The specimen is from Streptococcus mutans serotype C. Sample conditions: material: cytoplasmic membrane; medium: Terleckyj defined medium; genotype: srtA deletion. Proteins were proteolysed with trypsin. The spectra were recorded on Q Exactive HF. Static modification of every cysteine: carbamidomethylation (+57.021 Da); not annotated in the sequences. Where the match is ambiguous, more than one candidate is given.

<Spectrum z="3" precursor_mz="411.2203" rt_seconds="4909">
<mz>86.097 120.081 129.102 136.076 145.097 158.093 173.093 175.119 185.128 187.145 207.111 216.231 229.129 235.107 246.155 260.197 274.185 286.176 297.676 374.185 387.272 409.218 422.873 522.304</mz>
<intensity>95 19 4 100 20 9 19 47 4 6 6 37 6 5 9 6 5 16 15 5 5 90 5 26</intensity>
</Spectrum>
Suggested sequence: TALFNYLYAR
Match confidence: secure
Other contenders: -
Chemical formula: C59H86N14O15 | Monoisotopic mass: 1230.6397 Da | Share of listed intensity explained: 84% | Backbone bonds with an ion: 6 of 9 | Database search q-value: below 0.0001 | Order not shown by the fragments: T1-A2, F4-Y6
What each peak is:
- 175.119: y1
- 246.155: y2
- 409.218: y3
- 522.304: y4
- 173.093: b2
- 286.176: b3
- 158.093: y1-NH3
- 229.129: y2-NH3
- 145.097: a2
- 185.128: AL internal
- 207.111: YA-CO internal
- 235.107: YA internal
- 86.097: Imm-L/I
- 120.081: Imm-F
- 136.076: Imm-Y